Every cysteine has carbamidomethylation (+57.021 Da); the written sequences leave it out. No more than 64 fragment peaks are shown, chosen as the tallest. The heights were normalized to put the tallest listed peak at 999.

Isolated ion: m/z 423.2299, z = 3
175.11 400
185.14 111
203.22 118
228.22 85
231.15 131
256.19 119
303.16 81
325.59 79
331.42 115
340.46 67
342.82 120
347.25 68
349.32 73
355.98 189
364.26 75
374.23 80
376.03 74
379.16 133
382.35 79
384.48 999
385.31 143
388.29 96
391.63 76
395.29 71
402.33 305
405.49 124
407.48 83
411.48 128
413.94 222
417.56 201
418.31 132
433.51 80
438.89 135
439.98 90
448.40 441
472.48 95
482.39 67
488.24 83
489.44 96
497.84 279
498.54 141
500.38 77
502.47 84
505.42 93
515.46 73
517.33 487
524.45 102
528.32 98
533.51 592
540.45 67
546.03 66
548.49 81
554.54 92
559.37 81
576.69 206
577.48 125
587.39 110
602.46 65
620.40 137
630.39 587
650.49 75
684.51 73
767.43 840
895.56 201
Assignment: RQSEEHLGALK
Match probability: 85%
Competing matches: none
Modified residues: none | Formula: C53H90N18O18 | Monoisotopic mass: 1266.6680 Da | Error: -0.1 ppm | Intensity explained: 27% | Backbone bonds with an ion: 3 of 10 | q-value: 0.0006 | Protein: Leucine zipper putative tumor suppressor 3 (LZTS3, A0ABM5GKT1) | Organism: Pogona vitticeps | Order not shown by the fragments: R1-E5, H6-L7, A9-K11
Interpreted peaks: 384.48 is y7^2 or b6^2, 767.43 is y7 or b6, 630.39 is b5, 417.56 is precursor-18^3, 331.42 is y3, 388.29 is y4

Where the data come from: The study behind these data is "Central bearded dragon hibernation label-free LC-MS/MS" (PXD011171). The biological material was derived from Pogona vitticeps. Proteins were proteolysed with trypsin. The instrument was Orbitrap Fusion Lumos. MS2 resolution: low (0.5 m/z tolerance).